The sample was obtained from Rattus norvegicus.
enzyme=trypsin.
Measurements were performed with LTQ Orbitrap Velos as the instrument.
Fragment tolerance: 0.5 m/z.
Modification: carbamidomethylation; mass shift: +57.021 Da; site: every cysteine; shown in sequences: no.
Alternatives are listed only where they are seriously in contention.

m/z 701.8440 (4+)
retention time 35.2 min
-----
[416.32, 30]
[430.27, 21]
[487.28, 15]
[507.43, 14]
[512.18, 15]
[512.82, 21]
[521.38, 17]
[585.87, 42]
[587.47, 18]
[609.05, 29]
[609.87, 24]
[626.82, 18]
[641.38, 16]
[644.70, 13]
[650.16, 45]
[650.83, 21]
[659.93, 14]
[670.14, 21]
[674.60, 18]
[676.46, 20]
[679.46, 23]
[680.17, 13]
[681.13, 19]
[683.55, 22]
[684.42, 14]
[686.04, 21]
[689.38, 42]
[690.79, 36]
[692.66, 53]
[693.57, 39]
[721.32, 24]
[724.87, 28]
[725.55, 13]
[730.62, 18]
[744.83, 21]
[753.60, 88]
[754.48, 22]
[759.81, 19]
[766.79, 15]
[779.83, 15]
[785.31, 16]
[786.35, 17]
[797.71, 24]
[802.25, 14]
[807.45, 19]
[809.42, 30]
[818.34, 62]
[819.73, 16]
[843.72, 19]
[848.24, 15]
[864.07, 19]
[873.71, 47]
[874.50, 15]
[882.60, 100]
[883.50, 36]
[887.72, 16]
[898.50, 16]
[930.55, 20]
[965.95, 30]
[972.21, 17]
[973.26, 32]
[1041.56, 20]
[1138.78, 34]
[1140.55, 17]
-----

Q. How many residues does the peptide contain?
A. 24 residues long.

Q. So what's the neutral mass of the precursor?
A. 2803.347 Da, i.e. (m/z − 1.00728) × 4.

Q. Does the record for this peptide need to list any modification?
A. Nope.

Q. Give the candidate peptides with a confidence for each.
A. KLMHMADTIEEGTMPKEMSDIIQR (prob. 99%)

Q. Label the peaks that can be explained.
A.
416.32,y3
521.38,b9²⁺
585.87,b10²⁺
609.05,y10²⁺
641.38,b5
650.16,b11²⁺
724.87,y12²⁺
753.60,y13²⁺
818.34,y14²⁺
843.72,b15²⁺
882.60,y15²⁺
972.21,b17²⁺
1041.56,b9
1138.78,b20²⁺

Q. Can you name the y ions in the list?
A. y3, y10, y12, y13, y14 and y15.

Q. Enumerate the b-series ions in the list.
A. b5, b9, b10, b11, b15, b17 and b20.